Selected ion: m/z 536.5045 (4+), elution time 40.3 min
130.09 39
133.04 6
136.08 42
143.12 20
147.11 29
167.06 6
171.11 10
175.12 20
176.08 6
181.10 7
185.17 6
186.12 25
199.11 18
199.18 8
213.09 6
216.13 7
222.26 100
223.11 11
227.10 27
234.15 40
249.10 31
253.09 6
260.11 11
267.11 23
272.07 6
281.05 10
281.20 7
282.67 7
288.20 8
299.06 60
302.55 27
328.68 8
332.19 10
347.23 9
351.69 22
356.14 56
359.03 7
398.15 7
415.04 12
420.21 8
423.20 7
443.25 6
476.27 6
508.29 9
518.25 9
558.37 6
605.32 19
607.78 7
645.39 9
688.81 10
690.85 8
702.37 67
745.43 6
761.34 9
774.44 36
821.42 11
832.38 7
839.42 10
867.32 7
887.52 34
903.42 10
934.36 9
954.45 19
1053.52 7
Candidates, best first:
1. LKEHMQYC[Carbamidomethyl]VDHPEEISK | firm, 99%
Modified residues: carbamidomethylation on C8 | Molecular formula: C92H143N25O30S2 | Error: +0.7 ppm | Intensity explained: 40% | Bond coverage: 11 of 16 | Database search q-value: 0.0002 | Measured neutral mass: 2141.989 Da
Peak assignments: 130.09 y1-NH3, 133.04 imm C(cam), 136.08 imm Y, 147.11 y1, 216.13 y2-H2O, 234.15 y2, 347.23 y3, 351.69 y6++, 356.14 internal-PEE, 398.15 internal-EHM, 420.21 y7++, 476.27 y4, 508.29 b4, 518.25 y9-H2O++, 605.32 y5, 688.81 y11++, 702.37 y6, 761.34 b12-NH3++, 821.42 y7-H2O, 839.42 y7, 954.45 y8, 1053.52 y9
Another precursor seems to contribute: GKIEVTIAGGK [z=2] - 186.12 b2, 332.19 y4, 645.39 y7, 774.44 y8, 887.52 y9

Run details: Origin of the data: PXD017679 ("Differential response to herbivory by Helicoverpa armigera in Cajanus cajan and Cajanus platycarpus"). The sample was prepared from Cajanus cajan. Sample details: material: leaf. The digestion used trypsin. Spectra from Q Exactive HF.